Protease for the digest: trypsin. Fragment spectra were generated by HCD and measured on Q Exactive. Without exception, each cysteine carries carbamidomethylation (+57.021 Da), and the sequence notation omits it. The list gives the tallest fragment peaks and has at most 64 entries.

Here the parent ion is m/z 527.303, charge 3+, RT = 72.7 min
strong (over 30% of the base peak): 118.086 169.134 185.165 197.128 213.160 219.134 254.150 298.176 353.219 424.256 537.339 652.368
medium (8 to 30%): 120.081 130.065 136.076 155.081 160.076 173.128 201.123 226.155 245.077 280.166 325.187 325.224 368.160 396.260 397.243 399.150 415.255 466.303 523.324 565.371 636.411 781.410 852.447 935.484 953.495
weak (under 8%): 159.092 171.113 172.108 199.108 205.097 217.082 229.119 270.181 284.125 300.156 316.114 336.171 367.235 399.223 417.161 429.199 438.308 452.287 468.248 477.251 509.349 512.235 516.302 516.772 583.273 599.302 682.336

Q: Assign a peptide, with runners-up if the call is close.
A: VLPGVVALDEATPVTV - 0.99

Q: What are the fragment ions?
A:
* 118.086 = y1+
* 185.165 = a2+
* 201.123 = y2-H2O+
* 213.160 = b2+
* 219.134 = y2+
* 254.150 = int. PGV
* 270.181 = int. VVA
* 280.166 = int. TPV-H2O
* 298.176 = int. TPV
* 300.156 = int. ALD
* 316.114 = int. DEA
* 353.219 = int. PGVV
* 367.235 = b4+
* 397.243 = y4-H2O+
* 399.223 = int. VALD
* 415.255 = y4+
* 417.161 = int. DEAT
* 424.256 = int. PGVVA
* 429.199 = int. ALDE
* 438.308 = a5+
* 466.303 = b5+
* 516.302 = y5+
* 537.339 = int. PGVVAL
* 565.371 = b6+
* 636.411 = b7+

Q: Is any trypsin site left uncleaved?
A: Zero missed sites.

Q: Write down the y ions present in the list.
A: y1, y2, y4 and y5.